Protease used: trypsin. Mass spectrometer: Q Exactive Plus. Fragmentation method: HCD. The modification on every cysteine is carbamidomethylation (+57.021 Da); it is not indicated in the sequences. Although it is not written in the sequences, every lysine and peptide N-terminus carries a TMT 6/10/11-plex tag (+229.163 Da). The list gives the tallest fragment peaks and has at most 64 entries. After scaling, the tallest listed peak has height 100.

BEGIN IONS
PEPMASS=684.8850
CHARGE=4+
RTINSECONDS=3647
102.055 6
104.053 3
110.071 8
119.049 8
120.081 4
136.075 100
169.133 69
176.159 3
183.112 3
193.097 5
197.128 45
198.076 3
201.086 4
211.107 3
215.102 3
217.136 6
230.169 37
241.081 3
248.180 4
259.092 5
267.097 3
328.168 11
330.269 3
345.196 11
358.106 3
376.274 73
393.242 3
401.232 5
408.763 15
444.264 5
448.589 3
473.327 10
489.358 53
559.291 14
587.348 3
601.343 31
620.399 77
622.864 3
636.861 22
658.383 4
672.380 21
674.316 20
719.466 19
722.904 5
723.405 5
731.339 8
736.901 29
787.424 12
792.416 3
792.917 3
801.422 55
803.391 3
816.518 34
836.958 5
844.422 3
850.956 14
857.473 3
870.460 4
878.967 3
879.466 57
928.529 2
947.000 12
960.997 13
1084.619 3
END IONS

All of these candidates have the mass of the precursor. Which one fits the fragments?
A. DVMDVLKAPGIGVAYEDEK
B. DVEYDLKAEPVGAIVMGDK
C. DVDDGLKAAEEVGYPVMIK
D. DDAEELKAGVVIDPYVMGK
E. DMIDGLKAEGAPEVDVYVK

C, that is, DVDDGLKAAEEVGYPVMIK.

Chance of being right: 90%
Explained peaks:
102.055	immonium E
104.053	immonium M
136.075	immonium Y
169.133	internal PV-CO
197.128	internal PV
201.086	internal AE
215.102	internal VD
230.169	intact tag
241.081	internal EE-H2O
259.092	internal EE
328.168	internal PVM
345.196	b1
376.274	y1
408.763	y5^2
444.264	b2
489.358	y2
559.291	b3
601.343	b7^2
620.399	y3
636.861	b8^2
672.380	b9^2
674.316	b4
719.466	y4
731.339	b5
736.901	b10^2
792.416	b11-H2O^2
792.917	b11-H2O^2 iso1
801.422	b11^2
816.518	y5
844.422	b6
850.956	b12^2
870.460	b13-H2O^2
879.466	b13^2
960.997	b14^2